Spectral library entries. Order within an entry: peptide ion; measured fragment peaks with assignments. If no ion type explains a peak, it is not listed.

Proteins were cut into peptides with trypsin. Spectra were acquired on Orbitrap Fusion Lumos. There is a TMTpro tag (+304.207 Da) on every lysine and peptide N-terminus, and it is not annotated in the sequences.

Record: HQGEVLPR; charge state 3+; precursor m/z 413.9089
'110.071','30' imm H
'158.092','7' y1-NH3
'175.119','26' y1
'221.640','21' b1++
'255.145','45' y2-NH3
'272.172','46' y2
'285.669','20' b2++
'286.139','8' int GEV
'305.214','31' whole tag
'314.180','24' b3++
'368.229','7' y3-NH3
'370.188','16' b4-NH3++
'378.702','26' b4++
'385.256','36' y3
'390.722','26' y7-H2O++
'408.234','24' prec-NH3+++
'419.721','9' b5-NH3++
'442.273','100' b1
'484.324','46' y4
'595.357','6' y5-H2O
'613.366','24' y5
'652.377','5' y6-H2O
'670.388','72' y6
'756.397','4' b4
'780.437','5' y7-H2O
'781.419','32' y7-NH3
'798.446','26' y7
Match confidence: high

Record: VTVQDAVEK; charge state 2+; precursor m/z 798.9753
'305.213','36' whole tag
'376.287','41' a1
'404.282','100' b1
'451.319','65' y1
'487.319','7' b2-H2O
'505.329','56' b2
'576.402','14' a3
'580.361','64' y2
'586.387','13' b3-H2O
'604.398','45' b3
'679.429','32' y3
'732.456','35' b4
'750.466','82' y4
'789.968','18' prec-H2O++
'847.482','92' b5
'865.492','35' y5
'918.518','54' b6
'975.539','5' y6-H2O
'976.524','11' y6-NH3
'993.550','40' y6
'1017.586','51' b7
'1092.617','23' y7
'1146.629','42' b8
'1175.658','6' y8-H2O
'1193.667','61' y8
Match confidence: high

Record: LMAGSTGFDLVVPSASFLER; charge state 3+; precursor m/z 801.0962
'120.080','16' imm F
'175.119','7' y1
'320.124','9' int GFD
'418.297','16' b1
'421.171','8' int TGFD
'453.738','8' y8++
'549.339','18' b2
'620.374','15' b3
'677.397','23' b4
'722.382','7' y6
'746.418','9' b5-H2O
'764.429','19' b5
'809.415','10' y7
'906.466','100' y8
'922.497','19' b7
'1005.531','30' y9
'1104.599','14' y10
'1105.607','17' y10 iso1
'1184.591','38' b9
Match confidence: high

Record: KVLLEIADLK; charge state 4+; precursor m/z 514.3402
'282.705','2' y2++
'300.154','2' int IAD
'305.214','2' whole tag
'369.261','5' b1++
'418.795','17' b2++
'451.319','59' y1
'475.337','48' b3++
'531.879','36' b4++
'564.403','18' y2
'596.400','100' b5++
'652.942','14' b6++
'661.419','3' y3-H2O
'679.428','15' y3
'688.456','3' b7++
'745.973','16' b8++
'750.468','7' y4
Match confidence: high

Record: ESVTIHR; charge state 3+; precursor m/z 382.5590
'110.071','13' imm H
'175.119','33' y1
'213.134','3' y3++
'251.149','3' int IH
'263.658','5' y4++
'294.168','4' y2-H2O
'295.151','18' y2-NH3
'305.215','14' whole tag
'312.178','48' y2
'352.198','4' int TIH
'406.262','9' a1
'425.262','39' y3
'434.257','66' b1
'493.293','11' a2
'503.278','28' b2-H2O
'509.282','6' y4-NH3
'521.289','100' b2
'526.309','86' y4
'592.363','12' a3
'602.346','5' b3-H2O
'620.358','19' b3
'625.377','5' y5
'703.395','6' b4-H2O
'712.409','5' y6
'721.404','8' b4
Match confidence: high